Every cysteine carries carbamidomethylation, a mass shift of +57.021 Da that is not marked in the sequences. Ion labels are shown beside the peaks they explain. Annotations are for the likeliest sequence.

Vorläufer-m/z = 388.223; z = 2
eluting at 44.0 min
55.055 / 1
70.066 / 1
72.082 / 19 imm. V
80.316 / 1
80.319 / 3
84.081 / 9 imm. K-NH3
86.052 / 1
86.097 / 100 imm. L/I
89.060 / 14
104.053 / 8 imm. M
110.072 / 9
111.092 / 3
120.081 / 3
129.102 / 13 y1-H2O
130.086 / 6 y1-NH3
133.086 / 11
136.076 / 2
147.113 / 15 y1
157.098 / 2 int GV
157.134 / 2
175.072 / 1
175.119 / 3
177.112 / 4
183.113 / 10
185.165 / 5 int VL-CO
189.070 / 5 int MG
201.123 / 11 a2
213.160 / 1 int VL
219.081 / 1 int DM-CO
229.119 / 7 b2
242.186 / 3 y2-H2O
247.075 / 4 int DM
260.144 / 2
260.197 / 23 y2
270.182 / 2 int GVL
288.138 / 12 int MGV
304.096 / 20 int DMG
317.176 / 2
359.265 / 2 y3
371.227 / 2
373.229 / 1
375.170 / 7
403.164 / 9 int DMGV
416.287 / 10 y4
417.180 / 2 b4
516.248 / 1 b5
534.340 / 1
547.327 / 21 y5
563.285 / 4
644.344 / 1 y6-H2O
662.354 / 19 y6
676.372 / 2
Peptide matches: {"LDMGVLK": 0.99}
Modifications: none
Chemical formula: C34H62N8O10S
Calculated monoisotopic mass: 774.4310 Da
Explained intensity: 78%
Cleavages seen: 6 of 6
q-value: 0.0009
Order taken from the database: none

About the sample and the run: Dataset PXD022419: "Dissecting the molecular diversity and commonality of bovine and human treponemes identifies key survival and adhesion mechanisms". The sample: organism: Treponema phagedenis; material: cell pellet. Proteins were proteolysed with trypsin. Analysis was carried out on Q Exactive.